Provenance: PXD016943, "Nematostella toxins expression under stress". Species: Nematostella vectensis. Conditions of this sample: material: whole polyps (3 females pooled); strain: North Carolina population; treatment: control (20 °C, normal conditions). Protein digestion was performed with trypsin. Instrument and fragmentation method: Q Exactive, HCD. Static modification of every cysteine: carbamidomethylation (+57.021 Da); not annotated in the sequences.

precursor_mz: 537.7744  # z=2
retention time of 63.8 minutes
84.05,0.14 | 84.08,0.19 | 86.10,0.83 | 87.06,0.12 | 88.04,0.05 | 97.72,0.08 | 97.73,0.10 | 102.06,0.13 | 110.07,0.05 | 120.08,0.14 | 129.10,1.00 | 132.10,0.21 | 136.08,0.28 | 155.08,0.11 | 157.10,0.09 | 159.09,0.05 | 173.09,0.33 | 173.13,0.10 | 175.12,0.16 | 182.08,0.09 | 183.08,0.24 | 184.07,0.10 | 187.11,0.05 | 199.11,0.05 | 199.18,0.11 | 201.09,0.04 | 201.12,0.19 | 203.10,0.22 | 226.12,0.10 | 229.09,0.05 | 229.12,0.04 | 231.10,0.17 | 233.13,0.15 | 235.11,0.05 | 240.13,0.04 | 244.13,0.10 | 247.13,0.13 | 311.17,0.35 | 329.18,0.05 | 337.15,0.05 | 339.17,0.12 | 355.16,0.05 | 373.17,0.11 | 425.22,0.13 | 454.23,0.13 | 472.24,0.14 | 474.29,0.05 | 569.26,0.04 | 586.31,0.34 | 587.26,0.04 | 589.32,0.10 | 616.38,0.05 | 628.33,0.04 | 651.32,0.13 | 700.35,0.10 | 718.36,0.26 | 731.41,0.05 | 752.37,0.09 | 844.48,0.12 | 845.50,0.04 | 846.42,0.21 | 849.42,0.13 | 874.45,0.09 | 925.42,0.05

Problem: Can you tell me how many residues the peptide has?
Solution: 10 amino acid residues.

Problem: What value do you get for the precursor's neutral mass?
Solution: Taking the proton mass 1.00728 off the m/z and then multiplying by 2 gives 1073.534 Da.

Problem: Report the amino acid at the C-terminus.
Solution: Leucine or isoleucine, L/I.

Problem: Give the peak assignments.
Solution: 84.05 = immonium E-18, 84.08 = immonium K-17, 86.10 = immonium L/I, 88.04 = immonium D, 102.06 = a1, 132.10 = y1, 173.09 = a2, 183.08 = b2-18, 201.09 = b2, 229.12 = y2-18, 247.13 = y2, 339.17 = b4-18, 355.16 = internal EDK-18, 373.17 = internal EDK, 472.24 = internal VEDK, 474.29 = y4, 589.32 = y5, 700.35 = y6-18, 718.36 = y6, 874.45 = y8, 925.42 = b9-18

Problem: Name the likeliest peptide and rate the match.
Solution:
* EAGVEDKVDL | 0.99

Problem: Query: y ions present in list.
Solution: y1, y2, y4, y5, y6 and y8.